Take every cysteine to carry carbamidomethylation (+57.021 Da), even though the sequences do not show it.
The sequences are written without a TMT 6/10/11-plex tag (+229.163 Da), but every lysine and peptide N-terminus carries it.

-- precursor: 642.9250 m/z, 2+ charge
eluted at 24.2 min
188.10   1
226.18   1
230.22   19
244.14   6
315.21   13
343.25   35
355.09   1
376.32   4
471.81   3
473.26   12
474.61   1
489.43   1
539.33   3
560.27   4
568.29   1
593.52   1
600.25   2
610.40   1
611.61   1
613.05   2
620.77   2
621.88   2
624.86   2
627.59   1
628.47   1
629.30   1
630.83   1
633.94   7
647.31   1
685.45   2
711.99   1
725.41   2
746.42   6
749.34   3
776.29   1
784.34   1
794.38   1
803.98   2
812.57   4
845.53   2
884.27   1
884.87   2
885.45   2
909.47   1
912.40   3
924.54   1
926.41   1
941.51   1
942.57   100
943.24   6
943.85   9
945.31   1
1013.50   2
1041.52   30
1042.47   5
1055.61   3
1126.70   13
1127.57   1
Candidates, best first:
1. IPVVSSPK (high, 99%)
Monoisotopic mass: 1283.8219 Da | Error: +10.6 ppm | Source protein: Glutamine synthetase (glnA, P0A9C7) | Position in protein: 346-353 | Order taken from the database: P2-V3, V4-S5
Fragment annotation:
a(1) 315.21
b(1) 343.25
y(1) 376.32
y(7)(2+) 471.81
y(2) 473.26
b(3) 539.33
y(3) 560.27
prec-18(2+) 633.94
b(5) 725.41
y(5) 746.42
b(6) 812.57
y(7) 942.57

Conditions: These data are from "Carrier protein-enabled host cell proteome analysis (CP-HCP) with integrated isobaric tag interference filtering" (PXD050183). Source species: Escherichia coli. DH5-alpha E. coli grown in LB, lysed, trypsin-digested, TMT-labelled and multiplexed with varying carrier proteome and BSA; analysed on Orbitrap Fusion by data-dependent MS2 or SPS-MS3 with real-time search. The sample: strain: DH5-alpha; material: cell lysate digest; medium: LB broth. Enzyme used for proteolysis: trypsin. Fragmentation by CID; spectra measured on Orbitrap Fusion. Low-resolution MS/MS; allow 0.5 m/z on fragment masses.